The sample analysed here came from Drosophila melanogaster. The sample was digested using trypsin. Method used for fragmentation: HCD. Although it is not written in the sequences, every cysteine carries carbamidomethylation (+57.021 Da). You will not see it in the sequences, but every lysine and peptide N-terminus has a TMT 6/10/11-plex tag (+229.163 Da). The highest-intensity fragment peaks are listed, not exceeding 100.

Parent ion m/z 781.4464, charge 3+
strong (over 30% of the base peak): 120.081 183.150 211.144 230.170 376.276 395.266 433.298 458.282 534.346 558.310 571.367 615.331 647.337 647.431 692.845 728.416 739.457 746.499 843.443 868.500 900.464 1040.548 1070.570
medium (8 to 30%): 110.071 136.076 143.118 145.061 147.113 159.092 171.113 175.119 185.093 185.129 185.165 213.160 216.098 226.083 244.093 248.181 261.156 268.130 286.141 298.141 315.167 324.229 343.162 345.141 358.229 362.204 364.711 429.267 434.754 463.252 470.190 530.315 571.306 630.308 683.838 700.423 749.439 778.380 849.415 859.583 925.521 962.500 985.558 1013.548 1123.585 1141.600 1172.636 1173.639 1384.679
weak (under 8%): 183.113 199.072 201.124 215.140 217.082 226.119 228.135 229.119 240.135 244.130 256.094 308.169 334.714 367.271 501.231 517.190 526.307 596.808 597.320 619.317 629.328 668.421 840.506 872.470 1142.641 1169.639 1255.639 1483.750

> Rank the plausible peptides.
IDLPAEGDTNEVIVITGK - 99%

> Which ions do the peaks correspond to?
230.170 whole tag, 298.141 int. PAE, 343.162 int. NEV, 345.141 int. TNE, 376.276 y1, 433.298 y2, 458.282 b2, 470.190 int. PAEGD, 534.346 y3, 571.367 b3, 647.431 y4, 668.421 b4, 739.457 b5, 746.499 y5, 840.506 a6, 859.583 y6, 868.500 b6, 925.521 b7, 1040.548 b8, 1123.585 b9-H2O, 1141.600 b9, 1255.639 b10, 1384.679 b11, 1483.750 b12

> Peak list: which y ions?
y1, y2, y3, y4, y5 and y6.

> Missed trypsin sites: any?
Zero.